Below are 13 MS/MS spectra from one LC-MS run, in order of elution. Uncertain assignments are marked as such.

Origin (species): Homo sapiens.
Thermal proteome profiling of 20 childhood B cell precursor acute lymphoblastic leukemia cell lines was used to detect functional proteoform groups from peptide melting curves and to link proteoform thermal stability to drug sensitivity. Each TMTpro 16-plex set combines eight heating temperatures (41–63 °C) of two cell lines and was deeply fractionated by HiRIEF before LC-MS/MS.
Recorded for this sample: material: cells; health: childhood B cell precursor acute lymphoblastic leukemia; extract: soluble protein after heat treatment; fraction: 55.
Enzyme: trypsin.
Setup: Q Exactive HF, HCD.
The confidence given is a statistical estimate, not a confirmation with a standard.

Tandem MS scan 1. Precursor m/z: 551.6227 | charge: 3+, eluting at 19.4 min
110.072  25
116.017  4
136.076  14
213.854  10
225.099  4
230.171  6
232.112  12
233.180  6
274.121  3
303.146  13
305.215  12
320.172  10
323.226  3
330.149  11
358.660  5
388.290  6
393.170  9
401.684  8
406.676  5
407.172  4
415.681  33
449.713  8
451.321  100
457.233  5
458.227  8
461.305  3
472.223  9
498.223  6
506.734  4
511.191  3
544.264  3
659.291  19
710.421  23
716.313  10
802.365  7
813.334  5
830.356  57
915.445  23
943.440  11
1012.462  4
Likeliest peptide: YRHSDGNLC[Carbamidomethyl]VK[TMTpro]
Confidence in the match: high
Chemical formula: C64[13C]7H114N20[15N]2O21S; Source protein: Signal recognition particle 9 kDa protein (SRP9, P49458); Residues: 31-41; Precursor neutral mass: 1651.846 Da; Order not fixed by the main ion series: Y1-R2, C9-V10
Assignments:
* 451.321 = y1
* 710.421 = y3
* 320.172 = b2
* 457.233 = b3
* 544.264 = b4
* 659.291 = b5
* 330.149 = b5++
* 716.313 = b6
* 358.660 = b6++
* 830.356 = b7
* 415.681 = b7++
* 943.440 = b8
* 472.223 = b8++
* 303.146 = b2-NH3
* 813.334 = b7-NH3
* 406.676 = b7-H2O++
* 407.172 = b7-NH3++
* 802.365 = a7
* 915.445 = a8
* 225.099 = internal-HS
* 274.121 = internal-LC[Carbamidomethyl]
* 110.072 = Imm-H
* 136.076 = Imm-Y
* 305.215 = tag ion

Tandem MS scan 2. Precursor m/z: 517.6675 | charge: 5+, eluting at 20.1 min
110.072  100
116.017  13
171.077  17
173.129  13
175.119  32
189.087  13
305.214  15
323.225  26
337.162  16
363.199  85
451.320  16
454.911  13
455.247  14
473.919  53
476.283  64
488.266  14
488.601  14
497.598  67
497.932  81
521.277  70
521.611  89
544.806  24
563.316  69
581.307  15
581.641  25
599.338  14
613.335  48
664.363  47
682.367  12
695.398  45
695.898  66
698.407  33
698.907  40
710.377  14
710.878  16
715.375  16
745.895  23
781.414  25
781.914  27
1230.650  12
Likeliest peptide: [TMTpro]-LRQEQEHHGAAPTC[Carbamidomethyl]TSLSTR with an M+1 precursor
Confidence in the match: high
Chemical formula: C100[13C]7H176N34[15N]2O36S; Source protein: Protein phosphatase Slingshot homolog 2 (SSH2, Q76I76); Residues: 877-896; Precursor neutral mass: 2583.301 Da (M+1 peak); Order not fixed by the main ion series: L1-E6, P12-C14, S18-T19
Assignments:
* 175.119 = y1
* 363.199 = y3
* 476.283 = y4
* 563.316 = y5
* 664.363 = y6
* 544.806 = b6++
* 613.335 = b7++
* 454.911 = b8+++
* 710.377 = b9++
* 473.919 = b9+++
* 745.895 = b10++
* 497.598 = b10+++
* 781.414 = b11++
* 521.277 = b11+++
* 171.077 = internal-TS-H2O
* 189.087 = internal-TS
* 337.162 = internal-HGAA
* 110.072 = Imm-H
* 305.214 = tag ion
* 455.247 = b8+++ 13C
* 497.932 = b10+++ 13C
* 521.611 = b11+++ 13C
* 710.878 = b9++ 13C
* 781.914 = b11++ 13C

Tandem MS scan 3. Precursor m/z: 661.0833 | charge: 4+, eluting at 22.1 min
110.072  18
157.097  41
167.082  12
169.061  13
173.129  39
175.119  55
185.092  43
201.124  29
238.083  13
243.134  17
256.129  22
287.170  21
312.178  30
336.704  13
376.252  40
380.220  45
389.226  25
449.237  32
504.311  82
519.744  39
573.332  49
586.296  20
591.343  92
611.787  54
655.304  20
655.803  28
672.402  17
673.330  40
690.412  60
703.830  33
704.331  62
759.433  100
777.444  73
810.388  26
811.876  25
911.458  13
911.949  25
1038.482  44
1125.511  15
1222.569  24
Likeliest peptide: [TMTpro]-AQSVSLEGSAPSPSPMHSHHHR with an M+1 precursor
Confidence in the match: high
Chemical formula: C105[13C]7H175N35[15N]2O35S; Source protein: RAS guanyl-releasing protein 2 (RASGRP2, Q7LDG7); Residues: 552-573; Precursor neutral mass: 2640.304 Da (M+1 peak); Order not fixed by the main ion series: L6-A10, P15-M16
Assignments:
* 175.119 = y1
* 312.178 = y2
* 449.237 = y3
* 586.296 = y4
* 673.330 = y5
* 810.388 = y6
* 1038.482 = y8
* 519.744 = y8++
* 1125.511 = y9
* 1222.569 = y10
* 611.787 = y10++
* 655.304 = y11++
* 703.830 = y12++
* 376.252 = b1
* 504.311 = b2
* 591.343 = b3
* 690.412 = b4
* 777.444 = b5
* 573.332 = b3-H2O
* 672.402 = b4-H2O
* 759.433 = b5-H2O
* 157.097 = internal-PS-CO
* 167.082 = internal-PS-H2O
* 173.129 = internal-SL-CO
* 185.092 = internal-PS
* 201.124 = internal-SL
* 243.134 = internal-LE
* 256.129 = internal-SAP
* 110.072 = Imm-H
* 655.803 = y11++ 13C
* 704.331 = y12++ 13C

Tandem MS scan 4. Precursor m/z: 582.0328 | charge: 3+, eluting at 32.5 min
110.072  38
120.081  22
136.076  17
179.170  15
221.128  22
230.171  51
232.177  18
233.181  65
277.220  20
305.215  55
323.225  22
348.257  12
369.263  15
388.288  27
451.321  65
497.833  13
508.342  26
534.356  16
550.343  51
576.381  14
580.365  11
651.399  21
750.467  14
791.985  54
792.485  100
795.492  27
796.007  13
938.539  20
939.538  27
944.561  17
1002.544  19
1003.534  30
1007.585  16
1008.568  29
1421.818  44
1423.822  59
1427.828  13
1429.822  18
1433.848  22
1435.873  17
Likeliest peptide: [TMTpro]-K[TMTpro]REAEAK[TMTpro]
Confidence in the match: low
Could also be: [TMTpro]-K[TMTpro]LENE[Methyl]GK[TMTpro], very low
Different peptides fit this precursor.
Precursor neutral mass: 1743.077 Da
Assignments, taking the likeliest candidate:
* 451.321 = y1
* 651.399 = y3
* 1007.585 = y6
* 369.263 = b1++
* 305.215 = tag ion

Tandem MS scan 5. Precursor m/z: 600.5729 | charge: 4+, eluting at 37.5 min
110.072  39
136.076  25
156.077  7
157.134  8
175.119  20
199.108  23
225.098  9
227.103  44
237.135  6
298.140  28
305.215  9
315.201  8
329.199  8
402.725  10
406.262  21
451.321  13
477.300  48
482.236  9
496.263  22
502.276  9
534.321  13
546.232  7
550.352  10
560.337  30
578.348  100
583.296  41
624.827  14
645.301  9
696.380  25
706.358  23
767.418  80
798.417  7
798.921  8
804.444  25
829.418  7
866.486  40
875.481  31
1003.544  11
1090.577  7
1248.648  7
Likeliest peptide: [TMTpro]-TATPEAIYGTSHVAISPSHR
Confidence in the match: high
Chemical formula: C99[13C]7H168N28[15N]2O33; Source protein: Leucine--tRNA ligase, mitochondrial (LARS2, Q15031); Residues: 300-319; Precursor neutral mass: 2398.262 Da; Specificity: one end was not made by the enzyme; Order not fixed by the main ion series: P4-E5, G9-T10, P17-H19
Assignments:
* 175.119 = y1
* 496.263 = y4
* 583.296 = y5
* 696.380 = y6
* 767.418 = y7
* 866.486 = y8
* 1003.544 = y9
* 502.276 = y9++
* 1090.577 = y10
* 1248.648 = y12
* 624.827 = y12++
* 706.358 = y13++
* 798.417 = y15++
* 406.262 = b1
* 477.300 = b2
* 578.348 = b3
* 804.444 = b5
* 875.481 = b6
* 560.337 = b3-H2O
* 550.352 = a3
* 199.108 = internal-TP
* 225.098 = internal-SH
* 227.103 = internal-PE
* 237.135 = internal-HV
* 298.140 = internal-PEA
* 110.072 = Imm-H
* 136.076 = Imm-Y
* 305.215 = tag ion
* 798.921 = y15++ 13C

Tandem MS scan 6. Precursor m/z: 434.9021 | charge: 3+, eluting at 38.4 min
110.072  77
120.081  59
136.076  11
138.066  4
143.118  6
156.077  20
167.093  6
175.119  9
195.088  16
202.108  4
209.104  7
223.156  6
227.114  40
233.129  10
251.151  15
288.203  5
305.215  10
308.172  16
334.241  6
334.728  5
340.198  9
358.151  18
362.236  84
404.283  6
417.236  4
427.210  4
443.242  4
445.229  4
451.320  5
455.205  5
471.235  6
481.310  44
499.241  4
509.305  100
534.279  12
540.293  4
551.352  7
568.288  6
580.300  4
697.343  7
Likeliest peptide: [TMTpro]-GFPYGHLHA
Confidence in the match: high
Chemical formula: C56[13C]7H88N14[15N]2O14; Source protein: PX domain-containing protein kinase-like protein (PXK, Q7Z7A4); Residues: 283-291; Precursor neutral mass: 1301.684 Da; Specificity: one end was not made by the enzyme; Order not fixed by the main ion series: G5-H6, H8-A9
Assignments:
* 227.114 = y2
* 340.198 = y3
* 534.279 = y5
* 697.343 = y6
* 471.235 = y8++
* 362.236 = b1
* 509.305 = b2
* 209.104 = y2-H2O
* 334.241 = a1
* 481.310 = a2
* 167.093 = internal-GH-CO
* 195.088 = internal-GH
* 223.156 = internal-HL-CO
* 251.151 = internal-HL
* 308.172 = internal-GHL
* 358.151 = internal-YGH
* 445.229 = internal-GHLH
* 455.205 = internal-PYGH
* 568.288 = internal-PYGHL
* 110.072 = Imm-H
* 120.081 = Imm-F
* 136.076 = Imm-Y
* 305.215 = tag ion

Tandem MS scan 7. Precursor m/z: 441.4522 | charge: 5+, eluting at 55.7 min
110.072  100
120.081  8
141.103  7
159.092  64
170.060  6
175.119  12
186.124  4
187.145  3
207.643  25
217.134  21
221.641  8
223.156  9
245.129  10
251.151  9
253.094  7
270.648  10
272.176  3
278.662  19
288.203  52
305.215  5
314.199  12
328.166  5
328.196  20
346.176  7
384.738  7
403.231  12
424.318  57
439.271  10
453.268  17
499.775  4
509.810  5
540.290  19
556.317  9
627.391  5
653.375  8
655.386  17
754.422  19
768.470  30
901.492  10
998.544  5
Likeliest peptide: [TMTpro]-HNVLHLWPFTIHDLR with an M+1 precursor
Confidence in the match: high
Chemical formula: C98[13C]7H157N27[15N]2O23; Source protein: [F-actin]-monooxygenase MICAL1 (MICAL1, Q8TDZ2); Residues: 122-136; Precursor neutral mass: 2202.225 Da (M+1 peak); Order not fixed by the main ion series: none
Assignments:
* 175.119 = y1
* 288.203 = y2
* 403.231 = y3
* 540.290 = y4
* 270.648 = y4++
* 653.375 = y5
* 754.422 = y6
* 901.492 = y7
* 998.544 = y8
* 499.775 = y8++
* 221.641 = b1++
* 556.317 = b2
* 278.662 = b2++
* 655.386 = b3
* 328.196 = b3++
* 768.470 = b4
* 384.738 = b4++
* 453.268 = b5++
* 509.810 = b6++
* 627.391 = a3
* 217.134 = internal-PF-CO
* 223.156 = internal-LH-CO
* 245.129 = internal-PF
* 251.151 = internal-LH
* 253.094 = internal-HD
* 328.166 = internal-PFT-H2O
* 346.176 = internal-PFT
* 110.072 = Imm-H
* 120.081 = Imm-F
* 159.092 = Imm-W
* 305.215 = tag ion

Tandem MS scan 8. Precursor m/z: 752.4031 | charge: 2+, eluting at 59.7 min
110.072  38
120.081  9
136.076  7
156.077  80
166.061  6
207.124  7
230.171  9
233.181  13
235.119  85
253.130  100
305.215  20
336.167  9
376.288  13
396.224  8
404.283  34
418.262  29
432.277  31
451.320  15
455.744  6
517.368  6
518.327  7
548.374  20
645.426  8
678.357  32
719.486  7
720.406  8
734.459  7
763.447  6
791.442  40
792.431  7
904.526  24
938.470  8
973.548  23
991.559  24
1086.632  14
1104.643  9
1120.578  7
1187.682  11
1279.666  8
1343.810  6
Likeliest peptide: [TMTpro]-VGGC[Carbamidomethyl]LLSLM[Oxidation]PH
Confidence in the match: high
Chemical formula: C59[13C]7H111N15[15N]2O18S2; Source protein: Rho guanine nucleotide exchange factor 6 (ARHGEF6, Q15052); Residues: 316-326; Precursor neutral mass: 1502.792 Da; Specificity: one end was not made by the enzyme; Order not fixed by the main ion series: none
Assignments:
* 156.077 = y1
* 253.130 = y2
* 404.283 = b1
* 518.327 = b3
* 678.357 = b4
* 791.442 = b5
* 904.526 = b6
* 991.559 = b7
* 1104.643 = b8
* 235.119 = y2-H2O
* 336.167 = y3-CH4SO
* 973.548 = b7-H2O
* 1086.632 = b8-H2O
* 1187.682 = b9-CH4SO
* 376.288 = a1
* 763.447 = a5
* 720.406 = p-CH4SO++
* 110.072 = Imm-H
* 305.215 = tag ion

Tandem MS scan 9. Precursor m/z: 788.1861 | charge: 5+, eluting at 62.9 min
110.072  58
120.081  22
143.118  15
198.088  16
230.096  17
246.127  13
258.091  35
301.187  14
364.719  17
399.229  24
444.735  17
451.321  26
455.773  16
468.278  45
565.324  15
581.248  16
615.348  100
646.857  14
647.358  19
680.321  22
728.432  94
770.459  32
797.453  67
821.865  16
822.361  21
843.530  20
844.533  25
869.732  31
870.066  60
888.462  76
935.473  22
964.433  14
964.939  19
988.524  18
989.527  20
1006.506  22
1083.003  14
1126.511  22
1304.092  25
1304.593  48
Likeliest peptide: [TMTpro]-YFLC[Carbamidomethyl]LASGIPC[Carbamidomethyl]VSHVWVHDSC[Carbamidomethyl]HANQLQNYR with an M+1 precursor
Confidence in the match: fairly high
Chemical formula: C168[13C]7H260N48[15N]2O48S3; Source protein: TP53-binding protein 1 (TP53BP1, Q12888); Residues: 1815-1844; Precursor neutral mass: 3935.894 Da (M+1 peak); Order not fixed by the main ion series: L5-I9, P10-V15, W16-V17, H18-H22, N24-R30
Assignments:
* 935.473 = y7
* 1006.506 = y8
* 821.865 = y13++
* 964.433 = y15++
* 1304.092 = y21++
* 869.732 = y21+++
* 468.278 = b1
* 615.348 = b2
* 728.432 = b3
* 888.462 = b4
* 230.096 = internal-PC[Carbamidomethyl]-CO
* 258.091 = internal-PC[Carbamidomethyl]
* 581.248 = internal-PC[Carbamidomethyl]VSH
* 680.321 = internal-PC[Carbamidomethyl]VSHV
* 110.072 = Imm-H
* 120.081 = Imm-F
* 822.361 = y13++ 13C
* 870.066 = y21+++ 13C
* 964.939 = y15++ 13C
* 1304.593 = y21++ 13C

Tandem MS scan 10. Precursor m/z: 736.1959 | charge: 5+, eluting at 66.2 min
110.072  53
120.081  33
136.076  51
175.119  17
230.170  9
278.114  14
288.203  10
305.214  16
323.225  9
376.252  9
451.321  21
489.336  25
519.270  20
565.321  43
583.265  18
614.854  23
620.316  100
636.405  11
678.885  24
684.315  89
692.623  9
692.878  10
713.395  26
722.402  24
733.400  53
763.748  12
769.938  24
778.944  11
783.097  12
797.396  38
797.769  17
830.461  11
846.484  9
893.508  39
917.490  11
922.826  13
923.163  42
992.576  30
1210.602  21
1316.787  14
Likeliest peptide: [TMTpro]-AIFQEVHVQSLPQVDRHTVYNIITNFM[Oxidation]R with an M+1 precursor
Confidence in the match: high
Chemical formula: C159[13C]7H260N44[15N]2O46S; Source protein: MMS19 nucleotide excision repair protein homolog (MMS19, Q96T76); Residues: 133-160; Precursor neutral mass: 3675.943 Da (M+1 peak); Order not fixed by the main ion series: Q4-E5, P12-H17, T18-V19, Y20-N21, N25-M27
Assignments:
* 175.119 = y1
* 583.265 = y4
* 684.315 = y5
* 797.396 = y6
* 376.252 = b1
* 489.336 = b2
* 636.405 = b3
* 893.508 = b5
* 992.576 = b6
* 565.321 = b7++
* 614.854 = b8++
* 678.885 = b9++
* 722.402 = b10++
* 778.944 = b11++
* 763.748 = b17+++
* 830.461 = b19+++
* 922.826 = b21+++
* 519.270 = y4-CH4SO
* 620.316 = y5-CH4SO
* 733.400 = y6-CH4SO
* 846.484 = y7-CH4SO
* 713.395 = b10-H2O++
* 769.938 = b11-H2O++
* 278.114 = internal-YN
* 110.072 = Imm-H
* 120.081 = Imm-F
* 136.076 = Imm-Y
* 305.214 = tag ion
* 923.163 = b21+++ 13C

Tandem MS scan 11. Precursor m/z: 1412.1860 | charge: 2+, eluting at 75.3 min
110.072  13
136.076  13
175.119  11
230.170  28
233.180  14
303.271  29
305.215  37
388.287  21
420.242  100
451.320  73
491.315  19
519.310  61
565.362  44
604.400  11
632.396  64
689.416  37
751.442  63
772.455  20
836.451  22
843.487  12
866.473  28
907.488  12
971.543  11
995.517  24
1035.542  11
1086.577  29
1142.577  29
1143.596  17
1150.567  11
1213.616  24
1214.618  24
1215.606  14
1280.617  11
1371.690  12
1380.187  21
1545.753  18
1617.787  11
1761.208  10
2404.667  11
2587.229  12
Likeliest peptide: [TMTpro]-DVLGM[Oxidation]AQDEMAQAFEDWNK[TMTpro] with an M+1 precursor
Confidence in the match: fairly high
Chemical formula: C110[13C]14H190N26[15N]4O40S2; Source protein: 6-phosphogluconate dehydrogenase, decarboxylating (PGD, P52209); Residues: 207-225; Precursor neutral mass: 2822.357 Da (M+1 peak); Order not fixed by the main ion series: E9-Q12
Assignments:
* 451.320 = y1
* 565.362 = y2
* 751.442 = y3
* 866.473 = y4
* 995.517 = y5
* 1142.577 = y6
* 1213.616 = y7
* 420.242 = b1
* 519.310 = b2
* 632.396 = b3
* 689.416 = b4
* 836.451 = b5
* 907.488 = b6
* 1035.542 = b7
* 1150.567 = b8
* 772.455 = b5-CH4SO
* 843.487 = b6-CH4SO
* 971.543 = b7-CH4SO
* 1086.577 = b8-CH4SO
* 1545.753 = b12-CH4SO
* 491.315 = a2
* 604.400 = a3
* 305.215 = tag ion
* 1214.618 = y7 13C

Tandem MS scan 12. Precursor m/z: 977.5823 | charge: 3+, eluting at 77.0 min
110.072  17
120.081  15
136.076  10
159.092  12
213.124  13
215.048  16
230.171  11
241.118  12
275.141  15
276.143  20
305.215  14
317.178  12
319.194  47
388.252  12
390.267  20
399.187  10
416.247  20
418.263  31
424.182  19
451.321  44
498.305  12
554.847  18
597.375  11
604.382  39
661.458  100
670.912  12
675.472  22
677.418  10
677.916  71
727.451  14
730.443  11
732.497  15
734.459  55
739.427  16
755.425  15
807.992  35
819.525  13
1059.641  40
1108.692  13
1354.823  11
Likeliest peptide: [TMTpro]-K[TMTpro]E[Methyl]DLVFIFWAPE[Methyl]SAPLK[TMTpro]
Confidence in the match: low
Could also be: [TMTpro]-K[TMTpro]ED[Methyl]LVFIFWAPE[Methyl]SAPLK[TMTpro], very low
The doubt is over which residue is modified.
Precursor neutral mass: 2929.725 Da
Assignments, taking the likeliest candidate:
* 451.321 = y1
* 661.458 = y3
* 732.497 = y4
* 819.525 = y5
* 1059.641 = y7
* 498.305 = b3++
* 1108.692 = b4
* 554.847 = b4++
* 604.382 = b5++
* 1354.823 = b6
* 677.916 = b6++
* 734.459 = b7++
* 807.992 = b8++
* 213.124 = internal-PE[Methyl]-CO
* 241.118 = internal-PE[Methyl]
* 399.187 = internal-APE[Methyl]S
* 120.081 = Imm-F
* 159.092 = Imm-W
* 305.215 = tag ion

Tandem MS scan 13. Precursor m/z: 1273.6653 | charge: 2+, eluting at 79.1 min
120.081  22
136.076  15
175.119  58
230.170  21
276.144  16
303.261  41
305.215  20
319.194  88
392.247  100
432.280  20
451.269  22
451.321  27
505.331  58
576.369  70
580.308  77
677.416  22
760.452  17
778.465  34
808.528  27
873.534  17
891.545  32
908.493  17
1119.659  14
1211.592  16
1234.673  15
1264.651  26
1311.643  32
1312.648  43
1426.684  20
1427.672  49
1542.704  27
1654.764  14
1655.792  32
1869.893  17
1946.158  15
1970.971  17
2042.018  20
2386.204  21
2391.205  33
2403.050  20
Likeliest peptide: [TMTpro]-SIATTLIDDTSSEVLDELYR with an M+1 precursor
Confidence in the match: high
Chemical formula: C104[13C]7H182N24[15N]2O41; Source protein: Tumor necrosis factor alpha-induced protein 8 (TNFAIP8, O95379); Residues: 37-56; Precursor neutral mass: 2545.316 Da (M+1 peak); Order not fixed by the main ion series: I7-D8, T10-D16, L18-Y19
Assignments:
* 175.119 = y1
* 451.269 = y3
* 580.308 = y4
* 1311.643 = y11
* 1426.684 = y12
* 392.247 = b1
* 505.331 = b2
* 576.369 = b3
* 677.416 = b4
* 778.465 = b5
* 891.545 = b6
* 1119.659 = b8
* 760.452 = b5-H2O
* 873.534 = b6-H2O
* 1264.651 = p-NH3++
* 136.076 = Imm-Y
* 305.215 = tag ion
* 1312.648 = y11 13C